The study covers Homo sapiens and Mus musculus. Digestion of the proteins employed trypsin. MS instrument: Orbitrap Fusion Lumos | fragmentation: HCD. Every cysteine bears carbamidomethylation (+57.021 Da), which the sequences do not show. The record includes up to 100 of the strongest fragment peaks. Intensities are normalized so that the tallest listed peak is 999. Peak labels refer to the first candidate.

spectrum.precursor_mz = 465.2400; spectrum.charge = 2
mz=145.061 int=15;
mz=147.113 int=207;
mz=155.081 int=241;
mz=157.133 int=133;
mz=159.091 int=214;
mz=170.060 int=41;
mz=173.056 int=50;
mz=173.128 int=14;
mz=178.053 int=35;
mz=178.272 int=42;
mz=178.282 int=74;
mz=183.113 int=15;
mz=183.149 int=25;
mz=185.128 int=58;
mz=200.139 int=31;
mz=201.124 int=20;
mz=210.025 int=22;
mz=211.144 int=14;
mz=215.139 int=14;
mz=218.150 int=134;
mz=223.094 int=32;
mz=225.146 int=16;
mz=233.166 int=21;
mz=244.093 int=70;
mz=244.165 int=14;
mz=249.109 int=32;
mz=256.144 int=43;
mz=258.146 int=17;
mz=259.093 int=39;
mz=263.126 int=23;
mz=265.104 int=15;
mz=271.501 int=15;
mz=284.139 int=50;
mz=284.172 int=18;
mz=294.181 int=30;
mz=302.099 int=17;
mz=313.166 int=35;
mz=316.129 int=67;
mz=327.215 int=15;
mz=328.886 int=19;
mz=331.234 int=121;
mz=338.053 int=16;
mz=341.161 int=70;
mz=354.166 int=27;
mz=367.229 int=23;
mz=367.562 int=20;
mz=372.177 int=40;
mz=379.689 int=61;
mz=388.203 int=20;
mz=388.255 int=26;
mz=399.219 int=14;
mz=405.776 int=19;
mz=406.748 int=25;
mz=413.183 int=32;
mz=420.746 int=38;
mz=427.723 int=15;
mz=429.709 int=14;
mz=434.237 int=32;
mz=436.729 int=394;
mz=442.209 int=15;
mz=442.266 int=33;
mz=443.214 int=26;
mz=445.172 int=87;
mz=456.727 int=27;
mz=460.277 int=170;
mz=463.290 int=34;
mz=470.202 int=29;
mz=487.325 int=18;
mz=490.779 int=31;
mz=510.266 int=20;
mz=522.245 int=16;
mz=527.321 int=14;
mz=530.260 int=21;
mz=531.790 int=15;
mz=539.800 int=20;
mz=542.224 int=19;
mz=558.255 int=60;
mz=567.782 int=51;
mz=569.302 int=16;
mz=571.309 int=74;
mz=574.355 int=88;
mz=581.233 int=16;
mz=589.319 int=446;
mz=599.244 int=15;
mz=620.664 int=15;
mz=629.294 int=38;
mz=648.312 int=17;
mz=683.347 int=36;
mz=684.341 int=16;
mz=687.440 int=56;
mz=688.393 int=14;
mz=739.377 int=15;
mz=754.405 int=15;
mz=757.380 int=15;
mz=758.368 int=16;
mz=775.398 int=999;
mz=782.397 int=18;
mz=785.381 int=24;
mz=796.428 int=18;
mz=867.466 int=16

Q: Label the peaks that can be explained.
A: y1 +K at 147.11, y2 +A at 218.15, y3 +L at 331.23, y4 +E at 460.28, y5 +E at 589.32, y6 +W at 775.40, y6^2 at 388.20, y7^2 +P at 436.73, b2 +GP at 155.08, b3 +W at 341.16, b4 +E at 470.20, b5 +E at 599.24, y2-H2O at 200.14, y2-NH3 at 201.12, y4-H2O at 442.27, y5-H2O at 571.31, y6-H2O at 757.38, y6-NH3 at 758.37, y6-NH3^2 at 379.69, y7-H2O^2 at 427.72, b5-H2O at 581.23, a3 at 313.17, a4 at 442.21, precursor-NH3^2 at 456.73, int LA-CO at 157.13, int LA at 185.13, int PW-CO at 256.14, int EE at 259.09, int PW at 284.14, int WE at 316.13, int EEL-H2O at 354.17, int EEL at 372.18, int PWE at 413.18, int EELA at 443.21, int WEE at 445.17, int PWEE at 542.22, int WEEL at 558.26, Imm-W at 159.09

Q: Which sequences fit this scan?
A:
  GPWEELAK (confidence 99%)

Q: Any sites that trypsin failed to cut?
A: No.